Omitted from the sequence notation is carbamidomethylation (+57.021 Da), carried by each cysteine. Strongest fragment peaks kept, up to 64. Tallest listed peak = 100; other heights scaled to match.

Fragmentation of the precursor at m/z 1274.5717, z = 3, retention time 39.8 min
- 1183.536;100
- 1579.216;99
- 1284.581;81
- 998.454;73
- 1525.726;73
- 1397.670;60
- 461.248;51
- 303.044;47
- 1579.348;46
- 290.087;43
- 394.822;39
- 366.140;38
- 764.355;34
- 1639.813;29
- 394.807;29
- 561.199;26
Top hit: STST[+79.9663]PNVHM[+15.9949]VSTTAPM[+15.9949]DSNLIQLTGQSFSTDAAGSR (doubtful); alternatively S[+79.9663]TSTPNVHM[+15.9949]VSTTAPM[+15.9949]DSNLIQLTGQSFSTDAAGSR (doubtful); alternatively STSTPNVHM[+15.9949]VS[+79.9663]TTAPM[+15.9949]DSNLIQLTGQSFSTDAAGSR (doubtful); alternatively STS[+79.9663]TPNVHM[+15.9949]VSTTAPM[+15.9949]DSNLIQLTGQSFSTDAAGSR (doubtful)
Localization is not certain.
Fragment ions, assuming the first: [(461.248, "y5"), (764.355, "y8"), (998.454, "y10"), (1183.536, "y12"), (1284.581, "y13"), (1397.670, "y14"), (1525.726, "y15"), (561.199, "internal PM[+15.9949]DSN")]

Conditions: The origin of the sample is Homo sapiens. The sample: strain: U2OS; material: cells; genotype: stable HA-RelA expression; treatment: etoposide; dose: 50 µM; time: 30 min; medium: DMEM with 10% FBS; extract: anti-HA RelA immunoprecipitation, TiO2 phosphopeptide enrichment. For digestion, trypsin was used. Which instrument and fragmentation? Q Exactive HF and HCD.